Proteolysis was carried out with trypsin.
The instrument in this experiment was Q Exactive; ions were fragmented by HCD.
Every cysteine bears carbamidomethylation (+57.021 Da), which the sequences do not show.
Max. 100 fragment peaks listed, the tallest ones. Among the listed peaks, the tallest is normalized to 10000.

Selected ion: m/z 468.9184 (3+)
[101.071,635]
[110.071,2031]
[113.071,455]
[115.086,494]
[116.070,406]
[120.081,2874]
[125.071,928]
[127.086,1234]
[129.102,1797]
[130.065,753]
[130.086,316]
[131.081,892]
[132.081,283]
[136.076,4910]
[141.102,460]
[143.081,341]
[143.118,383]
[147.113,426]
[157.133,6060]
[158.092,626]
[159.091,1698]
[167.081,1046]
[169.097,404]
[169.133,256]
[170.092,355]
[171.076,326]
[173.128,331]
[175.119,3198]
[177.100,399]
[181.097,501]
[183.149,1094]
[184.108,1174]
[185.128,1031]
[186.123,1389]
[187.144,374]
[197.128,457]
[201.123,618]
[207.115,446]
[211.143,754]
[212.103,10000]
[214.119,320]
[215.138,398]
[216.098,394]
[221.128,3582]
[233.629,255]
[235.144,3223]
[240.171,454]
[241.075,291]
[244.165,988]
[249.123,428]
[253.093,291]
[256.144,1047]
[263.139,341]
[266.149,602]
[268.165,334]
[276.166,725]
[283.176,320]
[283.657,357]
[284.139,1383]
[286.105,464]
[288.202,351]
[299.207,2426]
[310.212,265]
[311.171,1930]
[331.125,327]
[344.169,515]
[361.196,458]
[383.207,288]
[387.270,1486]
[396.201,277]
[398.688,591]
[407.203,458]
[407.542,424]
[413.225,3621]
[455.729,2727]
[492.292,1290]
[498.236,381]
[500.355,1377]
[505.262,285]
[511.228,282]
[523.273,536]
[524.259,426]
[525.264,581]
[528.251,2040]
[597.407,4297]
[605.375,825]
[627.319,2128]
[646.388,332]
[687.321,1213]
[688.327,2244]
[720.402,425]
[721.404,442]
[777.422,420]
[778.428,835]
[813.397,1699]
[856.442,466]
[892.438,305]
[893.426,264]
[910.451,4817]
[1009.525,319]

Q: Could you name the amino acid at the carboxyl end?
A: Arginine (R)

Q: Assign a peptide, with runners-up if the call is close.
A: ALPNVPWVDHTR
Est. probability: 99%
Lower-ranked matches: none in contention

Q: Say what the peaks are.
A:
ion	m/z
imm(H)	110.071
a2	157.133
y1-NH3	158.092
imm(W)	159.091
y1	175.119
b2	185.128
y3++	207.115
y2	276.166
internal PNV	311.171
internal VPW	383.207
y3-NH3	396.201
y6-NH3++	398.688
y6++	407.203
y10+++	407.542
y3	413.225
y7++	455.729
internal PWVD	498.236
y8++	505.262
y4-NH3	511.228
y4	528.251
y5	627.319
b7	778.428
y6	813.397
y7-H2O	892.438
y7-NH3	893.426
y7	910.451
y8	1009.525